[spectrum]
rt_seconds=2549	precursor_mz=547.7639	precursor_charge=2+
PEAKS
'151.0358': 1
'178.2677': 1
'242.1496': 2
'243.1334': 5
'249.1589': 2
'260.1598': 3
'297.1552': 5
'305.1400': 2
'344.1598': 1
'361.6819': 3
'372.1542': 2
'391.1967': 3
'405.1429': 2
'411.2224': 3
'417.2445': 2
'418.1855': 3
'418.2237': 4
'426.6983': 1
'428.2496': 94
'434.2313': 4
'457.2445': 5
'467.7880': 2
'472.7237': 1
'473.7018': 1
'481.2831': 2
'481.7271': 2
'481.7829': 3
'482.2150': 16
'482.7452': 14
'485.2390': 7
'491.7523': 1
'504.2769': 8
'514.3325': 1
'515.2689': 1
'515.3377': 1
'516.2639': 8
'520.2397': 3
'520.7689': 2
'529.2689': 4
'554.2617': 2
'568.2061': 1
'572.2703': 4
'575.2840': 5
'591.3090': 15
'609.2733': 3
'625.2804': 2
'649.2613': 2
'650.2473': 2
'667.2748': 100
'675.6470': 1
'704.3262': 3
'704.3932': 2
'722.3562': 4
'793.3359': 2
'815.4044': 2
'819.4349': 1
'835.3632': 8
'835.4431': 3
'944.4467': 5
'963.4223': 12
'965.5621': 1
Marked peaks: y2 +QL at 260.1598, y4 +PA at 428.2496, y5 +M(+15.99) at 575.2840, y6 +E at 704.3262, b3 +VYQ at 391.1967, b4 +E at 520.2397, b5 +M(+15.99) at 667.2748, b7 +PA at 835.3632, b8 +Q at 963.4223, y2-H2O at 242.1496, y2-NH3 at 243.1334, y4-NH3 at 411.2224, b5-H2O at 649.2613, b5-NH3 at 650.2473, PAQ internal at 297.1552, QEM(+15.99) internal at 405.1429, YQEM(+15.99) internal at 568.2061
Proposed sequence: VYQEM(+15.99)PAQL
Confidence in the match: secure
Mods: oxidation on M5; Theoretical neutral mass: 1093.5114 Da; Bond coverage: 5 of 8; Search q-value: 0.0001; Species: Homo sapiens; Neutral mass: 1093.513 Da; Stretches of unproven order: V1-Q3, P6-A7

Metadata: Sample organism: Homo sapiens. The study implements ion mobility timsTOF mass spectrometry for immunopeptidomics of HLA-presented peptides and compares it with orbitrap-based immunopeptidomics on benign and malignant primary samples of solid tissue and hematological origin. Benign tissue immunopeptidomes were used to build reference databases and to identify tumor antigens. Conditions of this sample: extract: HLA ligand immunoaffinity purification; method: Orbitrap Fusion Lumos DDA. The peptides went into the measurement without being digested by a protease. Fragmentation was done with CID.